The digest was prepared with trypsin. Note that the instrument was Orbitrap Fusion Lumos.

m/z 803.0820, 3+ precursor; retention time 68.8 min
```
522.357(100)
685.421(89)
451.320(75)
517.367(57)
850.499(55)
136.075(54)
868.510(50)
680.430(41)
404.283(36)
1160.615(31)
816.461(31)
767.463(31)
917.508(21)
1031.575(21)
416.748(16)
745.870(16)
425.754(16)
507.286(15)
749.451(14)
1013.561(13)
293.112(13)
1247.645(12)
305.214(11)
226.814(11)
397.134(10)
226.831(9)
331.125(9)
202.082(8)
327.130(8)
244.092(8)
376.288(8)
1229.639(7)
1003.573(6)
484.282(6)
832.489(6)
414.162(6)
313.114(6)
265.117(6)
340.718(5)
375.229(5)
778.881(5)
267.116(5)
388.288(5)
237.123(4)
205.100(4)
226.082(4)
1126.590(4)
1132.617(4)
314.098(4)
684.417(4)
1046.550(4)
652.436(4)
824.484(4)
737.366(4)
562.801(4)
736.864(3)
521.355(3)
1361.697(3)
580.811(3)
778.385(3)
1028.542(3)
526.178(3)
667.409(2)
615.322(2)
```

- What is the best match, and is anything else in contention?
  (+304.21)-VIYSTYESNETMYAK(+304.21) - high

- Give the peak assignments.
  451.32	y1
522.36	y2
685.42	y3
816.46	y4
917.51	y5
1046.55	y6
404.28	b1
517.37	b2
680.43	b3
767.46	b4
868.51	b5
1031.58	b6
1160.62	b7
1247.65	b8
1361.70	b9
667.41	y3-H2O
1028.54	y6-H2O
749.45	b4-H2O
850.50	b5-H2O
1013.56	b6-H2O
1229.64	b8-H2O
376.29	a1
652.44	a3
1003.57	a6
1132.62	a7
202.08	int. SN
226.08	int. NE-H2O
237.12	int. TY-CO
244.09	int. NE
265.12	int. TY
293.11	int. YE
313.11	int. ESN-H2O
331.13	int. ESN
136.08	immonium Y
305.21	tag ion